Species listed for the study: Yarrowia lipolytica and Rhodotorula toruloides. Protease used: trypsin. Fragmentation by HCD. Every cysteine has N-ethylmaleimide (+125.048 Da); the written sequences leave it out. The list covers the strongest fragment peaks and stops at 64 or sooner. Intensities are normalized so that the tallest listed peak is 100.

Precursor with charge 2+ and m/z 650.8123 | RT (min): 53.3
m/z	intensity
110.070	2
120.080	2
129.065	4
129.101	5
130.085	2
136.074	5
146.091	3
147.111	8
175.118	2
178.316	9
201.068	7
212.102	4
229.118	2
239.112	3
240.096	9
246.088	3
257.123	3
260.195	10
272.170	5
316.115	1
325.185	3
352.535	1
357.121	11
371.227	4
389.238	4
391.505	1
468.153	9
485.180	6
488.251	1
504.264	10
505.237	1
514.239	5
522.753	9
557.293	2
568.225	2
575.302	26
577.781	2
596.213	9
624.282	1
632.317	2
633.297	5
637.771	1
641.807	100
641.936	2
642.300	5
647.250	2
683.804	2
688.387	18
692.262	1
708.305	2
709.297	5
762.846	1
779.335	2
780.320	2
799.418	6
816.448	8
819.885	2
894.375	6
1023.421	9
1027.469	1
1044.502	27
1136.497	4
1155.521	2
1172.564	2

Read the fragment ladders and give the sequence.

The precursor sits at m/z 650.8123 with charge 2+, so the neutral mass is 1299.610 Da.

Starting from water plus a proton (19.018), the y series reads from the C-terminus:
y1 147.111: +128.093 = K
y2 260.195: +113.084 = L/I
y3 389.238: +129.043 = E
y4 504.264: +115.026 = D
y5 575.302: +71.038 = A
y6 688.387: +113.085 = L/I
y7 816.448: +128.061 = Q
y8 1044.502: +228.054 = C(+125.05)
y9 1172.564: +128.062 = Q
Last y ion to MH+: 128.05 = Q

Reading from the N-terminal end, the b series starts at a proton (1.007):
b2 257.123: +256.116 = perhaps Q + Q
b3 485.180: +228.057 = C(+125.05)

The spectrum is assigned to QQCQLADELK, calculated mass 1299.613 Da. Caveat: nothing in these steps tells L from I.

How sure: very high
What each peak is: 129.101 -> y1-H2O, 130.085 -> y1-NH3, 147.111 -> y1, 239.112 -> b2-H2O, 240.096 -> b2-NH3, 257.123 -> b2, 260.195 -> y2, 316.115 -> internal ADE, 357.121 -> internal QC, 371.227 -> y3-H2O, 389.238 -> y3, 468.153 -> b3-NH3, 485.180 -> b3, 504.264 -> y4, 514.239 -> y8-NH3++, 522.753 -> y8++, 557.293 -> y5-H2O, 575.302 -> y5, 577.781 -> y9-H2O++, 596.213 -> b4-NH3, 641.807 -> parent-H2O++, 642.300 -> parent-NH3++, 688.387 -> y6, 708.305 -> b5-H2O, 709.297 -> b5-NH3, 779.335 -> b6-H2O, 780.320 -> b6-NH3, 799.418 -> y7-NH3, 816.448 -> y7, 894.375 -> b7-H2O, 1023.421 -> b8-H2O, 1027.469 -> y8-NH3, 1044.502 -> y8, 1136.497 -> b9-H2O, 1155.521 -> y9-NH3, 1172.564 -> y9